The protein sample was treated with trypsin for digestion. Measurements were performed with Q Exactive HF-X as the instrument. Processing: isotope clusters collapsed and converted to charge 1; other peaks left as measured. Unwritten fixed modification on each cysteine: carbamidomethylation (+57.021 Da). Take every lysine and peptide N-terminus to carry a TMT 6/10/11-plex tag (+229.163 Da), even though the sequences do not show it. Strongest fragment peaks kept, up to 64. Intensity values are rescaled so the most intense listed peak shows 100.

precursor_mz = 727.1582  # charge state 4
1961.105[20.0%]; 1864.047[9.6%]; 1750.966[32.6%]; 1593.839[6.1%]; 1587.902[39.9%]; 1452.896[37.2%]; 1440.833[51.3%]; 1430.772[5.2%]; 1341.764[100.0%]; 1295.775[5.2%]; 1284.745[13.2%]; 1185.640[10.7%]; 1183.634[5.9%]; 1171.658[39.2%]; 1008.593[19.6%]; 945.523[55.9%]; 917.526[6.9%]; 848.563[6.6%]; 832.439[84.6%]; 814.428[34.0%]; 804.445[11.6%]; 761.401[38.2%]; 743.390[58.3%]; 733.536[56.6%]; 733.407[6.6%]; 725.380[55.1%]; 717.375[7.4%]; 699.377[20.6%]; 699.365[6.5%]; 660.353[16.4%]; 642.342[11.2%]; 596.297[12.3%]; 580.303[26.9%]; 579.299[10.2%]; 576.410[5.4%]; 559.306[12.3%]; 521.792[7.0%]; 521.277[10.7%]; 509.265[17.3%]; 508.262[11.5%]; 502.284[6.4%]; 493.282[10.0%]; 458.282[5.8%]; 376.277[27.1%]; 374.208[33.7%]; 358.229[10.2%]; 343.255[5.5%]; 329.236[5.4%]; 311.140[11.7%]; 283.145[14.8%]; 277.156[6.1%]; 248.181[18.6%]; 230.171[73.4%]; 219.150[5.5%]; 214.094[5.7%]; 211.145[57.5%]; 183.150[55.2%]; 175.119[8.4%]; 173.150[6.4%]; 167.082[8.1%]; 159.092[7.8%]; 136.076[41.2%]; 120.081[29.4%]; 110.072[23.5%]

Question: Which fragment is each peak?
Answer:
376.277 y1 +K
733.536 y2 +K
848.563 y3 +D
1008.593 y4 +C
1171.658 y5 +Y
1284.745 y6 +L
1341.764 y7 +G
1440.833 y8 +V
1587.902 y9 +F
1750.966 y10 +Y
1864.047 y11 +L
1961.105 y12 +P
358.229 b1 +Q
502.284 b3 +SG
559.306 b4 +G
660.353 b5 +T
761.401 b6 +T
832.439 b7 +A
945.523 b8 +L
642.342 b5-H2O
743.390 b6-H2O
814.428 b7-H2O
733.407 a6
804.445 a7
917.526 a8
183.150 LP-CO internal
211.145 LP internal
277.156 LY internal
283.145 YF-CO internal
311.140 YF internal
374.208 PLY internal
521.277 PLYF internal
120.081 imm(F)
136.076 imm(Y)
230.171 whole tag

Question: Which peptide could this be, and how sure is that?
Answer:
1. QSGGTTALPLYFVGLYCDKK: very high, 99%